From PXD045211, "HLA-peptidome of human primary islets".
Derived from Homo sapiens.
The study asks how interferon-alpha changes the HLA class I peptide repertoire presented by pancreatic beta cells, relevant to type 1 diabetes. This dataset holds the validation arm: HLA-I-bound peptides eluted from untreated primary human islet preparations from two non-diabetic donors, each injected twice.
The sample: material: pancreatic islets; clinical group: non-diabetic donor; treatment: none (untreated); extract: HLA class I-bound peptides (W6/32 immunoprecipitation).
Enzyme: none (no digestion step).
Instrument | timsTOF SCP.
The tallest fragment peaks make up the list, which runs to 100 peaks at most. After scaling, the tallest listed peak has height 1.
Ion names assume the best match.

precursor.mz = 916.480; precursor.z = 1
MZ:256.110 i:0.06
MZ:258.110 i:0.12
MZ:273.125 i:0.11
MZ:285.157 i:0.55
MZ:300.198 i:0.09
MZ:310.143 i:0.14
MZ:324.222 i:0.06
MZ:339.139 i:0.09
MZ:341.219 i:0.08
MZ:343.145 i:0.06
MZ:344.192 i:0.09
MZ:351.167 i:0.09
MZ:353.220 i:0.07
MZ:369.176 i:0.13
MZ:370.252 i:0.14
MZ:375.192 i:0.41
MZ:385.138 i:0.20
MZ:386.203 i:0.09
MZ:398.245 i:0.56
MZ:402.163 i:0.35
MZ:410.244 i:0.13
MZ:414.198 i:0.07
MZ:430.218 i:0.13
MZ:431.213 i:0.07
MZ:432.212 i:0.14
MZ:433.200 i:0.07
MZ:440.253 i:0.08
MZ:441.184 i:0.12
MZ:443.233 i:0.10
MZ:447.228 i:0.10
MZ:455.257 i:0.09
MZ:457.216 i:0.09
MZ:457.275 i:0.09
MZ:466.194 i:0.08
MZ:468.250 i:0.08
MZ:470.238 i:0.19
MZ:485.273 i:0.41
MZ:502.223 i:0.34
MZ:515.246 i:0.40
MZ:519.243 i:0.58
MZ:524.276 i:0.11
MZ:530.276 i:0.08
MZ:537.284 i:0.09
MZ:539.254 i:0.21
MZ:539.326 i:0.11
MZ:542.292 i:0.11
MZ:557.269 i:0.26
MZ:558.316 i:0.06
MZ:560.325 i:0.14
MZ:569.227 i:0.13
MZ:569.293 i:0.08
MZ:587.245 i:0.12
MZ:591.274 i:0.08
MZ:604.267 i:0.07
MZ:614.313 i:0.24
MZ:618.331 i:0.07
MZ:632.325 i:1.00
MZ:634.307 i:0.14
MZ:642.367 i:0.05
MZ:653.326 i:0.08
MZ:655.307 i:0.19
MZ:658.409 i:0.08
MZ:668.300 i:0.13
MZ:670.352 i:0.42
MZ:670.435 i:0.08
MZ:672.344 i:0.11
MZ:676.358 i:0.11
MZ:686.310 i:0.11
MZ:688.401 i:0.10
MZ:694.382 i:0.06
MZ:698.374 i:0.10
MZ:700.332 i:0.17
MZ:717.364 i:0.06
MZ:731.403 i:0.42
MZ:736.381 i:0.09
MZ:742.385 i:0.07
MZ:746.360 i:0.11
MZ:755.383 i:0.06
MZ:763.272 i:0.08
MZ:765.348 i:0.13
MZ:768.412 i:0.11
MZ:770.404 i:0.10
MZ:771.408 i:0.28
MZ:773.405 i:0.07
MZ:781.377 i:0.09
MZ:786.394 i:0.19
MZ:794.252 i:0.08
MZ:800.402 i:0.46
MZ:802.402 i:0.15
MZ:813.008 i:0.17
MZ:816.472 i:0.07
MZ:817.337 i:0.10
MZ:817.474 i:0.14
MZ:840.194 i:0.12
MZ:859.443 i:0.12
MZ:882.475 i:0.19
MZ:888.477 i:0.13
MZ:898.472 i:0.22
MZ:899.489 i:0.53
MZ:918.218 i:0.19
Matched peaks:
375.192 y3 +QEV
432.212 y4 +G
519.243 y5 +S
632.325 y6 +I
731.403 y7 +V
859.443 y8 +Q
285.157 b3 +GQV
398.245 b4 +I
485.273 b5 +S
542.292 b6 +G
670.352 b7 +Q
414.198 y4-H2O
502.223 y5-NH3
614.313 y6-H2O
468.250 b5-NH3
524.276 b6-H2O
653.326 b7-NH3
781.377 b8-H2O
370.252 a4
457.275 a5
642.367 a7
898.472 p-H2O
273.125 int. SGQ
300.198 int. VIS
341.219 int. QVI
386.203 int. ISGQ
402.163 int. SGQE
Possible sequences:
- GQVISGQEV [99%]
Calculated monoisotopic mass: 915.4662 Da
Matched intensity: 43%
Backbone bonds with an ion: 7 of 8
Species: Homo sapiens
Neutral mass: 915.473 Da
Residues whose order the peaks leave open: E8-V9